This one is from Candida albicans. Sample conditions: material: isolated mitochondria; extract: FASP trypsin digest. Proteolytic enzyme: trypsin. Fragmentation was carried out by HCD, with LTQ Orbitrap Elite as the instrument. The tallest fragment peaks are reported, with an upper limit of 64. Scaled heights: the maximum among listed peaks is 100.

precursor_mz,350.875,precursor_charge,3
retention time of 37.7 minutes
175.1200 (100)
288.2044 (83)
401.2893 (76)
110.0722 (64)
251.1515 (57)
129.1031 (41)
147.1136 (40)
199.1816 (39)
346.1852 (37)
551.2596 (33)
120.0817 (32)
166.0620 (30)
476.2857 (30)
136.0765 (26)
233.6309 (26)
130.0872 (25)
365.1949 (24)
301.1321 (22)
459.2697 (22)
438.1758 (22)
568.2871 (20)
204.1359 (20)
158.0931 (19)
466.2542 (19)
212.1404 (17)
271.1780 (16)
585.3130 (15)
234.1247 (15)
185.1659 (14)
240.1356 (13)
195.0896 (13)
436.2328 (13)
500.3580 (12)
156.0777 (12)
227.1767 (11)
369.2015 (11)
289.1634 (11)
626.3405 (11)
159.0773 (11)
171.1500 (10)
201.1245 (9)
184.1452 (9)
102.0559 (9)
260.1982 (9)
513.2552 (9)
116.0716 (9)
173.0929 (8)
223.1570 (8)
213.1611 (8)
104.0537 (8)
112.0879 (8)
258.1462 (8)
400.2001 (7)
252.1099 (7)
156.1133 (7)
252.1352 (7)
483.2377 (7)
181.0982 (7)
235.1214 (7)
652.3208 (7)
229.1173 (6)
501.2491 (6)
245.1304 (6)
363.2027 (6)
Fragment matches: 175.1200 (y1 +R), 288.2044 (y2 +I), 401.2893 (y3 +L), 500.3580 (y4 +V), 251.1515 (b2 +IH), 365.1949 (b3 +N), 436.2328 (b4 +A), 551.2596 (b5 +D), 158.0931 (y1-NH3), 271.1780 (y2-NH3), 223.1570 (a2), 438.1758 (internal HNAD), 110.0722 (immonium H), 112.0879 (immonium R-NH3)
Candidates:
- IHNADVLIR (prob. 0.99)
Calculated mass: 1049.5982 Da
Backbone bonds with an ion: 7 of 8
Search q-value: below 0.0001
Source protein: Ribosome-interacting GTPase 2 (CAALFM_C504900CA, Q5AK43)
Residues: 215-223
Observed mass: 1049.603 Da